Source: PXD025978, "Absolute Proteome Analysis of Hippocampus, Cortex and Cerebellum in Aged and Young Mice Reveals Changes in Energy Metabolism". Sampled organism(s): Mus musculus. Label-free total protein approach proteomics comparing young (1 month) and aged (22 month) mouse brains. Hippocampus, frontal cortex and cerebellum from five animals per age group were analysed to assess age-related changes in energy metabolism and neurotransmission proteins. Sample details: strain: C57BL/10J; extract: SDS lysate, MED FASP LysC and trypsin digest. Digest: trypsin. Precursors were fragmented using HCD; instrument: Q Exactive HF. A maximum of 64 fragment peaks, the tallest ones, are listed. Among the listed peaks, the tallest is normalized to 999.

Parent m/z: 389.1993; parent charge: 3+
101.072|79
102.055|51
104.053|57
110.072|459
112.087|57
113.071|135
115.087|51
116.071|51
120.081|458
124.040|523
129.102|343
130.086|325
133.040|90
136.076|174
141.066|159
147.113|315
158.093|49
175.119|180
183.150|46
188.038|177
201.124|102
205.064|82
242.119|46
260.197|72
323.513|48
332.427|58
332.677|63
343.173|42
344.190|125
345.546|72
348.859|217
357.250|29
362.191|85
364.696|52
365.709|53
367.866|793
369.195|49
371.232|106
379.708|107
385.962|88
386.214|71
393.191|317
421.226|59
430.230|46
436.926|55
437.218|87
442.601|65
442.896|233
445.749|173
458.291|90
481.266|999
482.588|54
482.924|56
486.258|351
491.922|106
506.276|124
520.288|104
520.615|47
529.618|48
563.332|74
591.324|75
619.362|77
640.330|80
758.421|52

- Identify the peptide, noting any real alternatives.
  GM[+15.9949]ADRIISMR (0.99)

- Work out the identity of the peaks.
  104.053 -> imm. M, 112.087 -> imm. R-NH3, 141.066 -> b(2)-CH4SO, 158.093 -> y(1)-NH3, 175.119 -> y(1), 205.064 -> b(2), 343.173 -> int(ADR), 367.866 -> p-CH4SO^3, 393.191 -> y(3), 445.749 -> y(7)^2, 481.266 -> y(8)^2, 506.276 -> y(4), 619.362 -> y(5)

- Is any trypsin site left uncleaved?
  Missed cleavages: 1; C-terminal to R5.

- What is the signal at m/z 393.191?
  mz=393.191; ion=y(3); description=the last 3 residues (SMR), charge 1+

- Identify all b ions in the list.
  b2.

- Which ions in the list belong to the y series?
  y1, y3, y4, y5, y7 and y8.